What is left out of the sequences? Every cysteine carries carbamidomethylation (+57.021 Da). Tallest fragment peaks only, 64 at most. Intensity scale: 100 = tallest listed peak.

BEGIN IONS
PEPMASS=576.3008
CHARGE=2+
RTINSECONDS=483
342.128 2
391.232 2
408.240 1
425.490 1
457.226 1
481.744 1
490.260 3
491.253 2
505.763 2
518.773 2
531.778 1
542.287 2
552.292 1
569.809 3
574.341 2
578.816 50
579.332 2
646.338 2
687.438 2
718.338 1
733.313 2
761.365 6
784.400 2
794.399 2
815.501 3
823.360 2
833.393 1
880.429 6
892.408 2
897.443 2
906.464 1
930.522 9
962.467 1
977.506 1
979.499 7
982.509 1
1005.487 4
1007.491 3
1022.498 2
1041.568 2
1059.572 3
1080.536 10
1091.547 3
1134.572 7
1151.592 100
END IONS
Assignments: prec 1151.592 | y9 1080.536 | y8 979.499 | y7 880.429 | b7 761.365 | b9 1005.487 | y8(2+) 490.260 | b8 892.408 | y3 391.232 | b6 646.338 | y9-H2O(2+) 531.778 | y8-NH3(2+) 481.744 | y8-NH3 962.467
Peptide matches:
  ATVSMRDMLK, probability 0.99
Mods: none
Monoisotopic mass: 1150.5839 Da
Error: +2.8 ppm
Bonds covered: 7 of 9
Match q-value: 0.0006
Protein match: Small ribosomal subunit protein uS2 (rpsB, P0A7V2)
Taxon: Escherichia coli

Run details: Taxon: Escherichia coli. Conditions of this sample: material: affinity-purified GFP-mCherry reporter protein; extract: trypsin and chymotrypsin digest. The enzyme used for digestion was trypsin. MS/MS acquired on timsTOF Pro.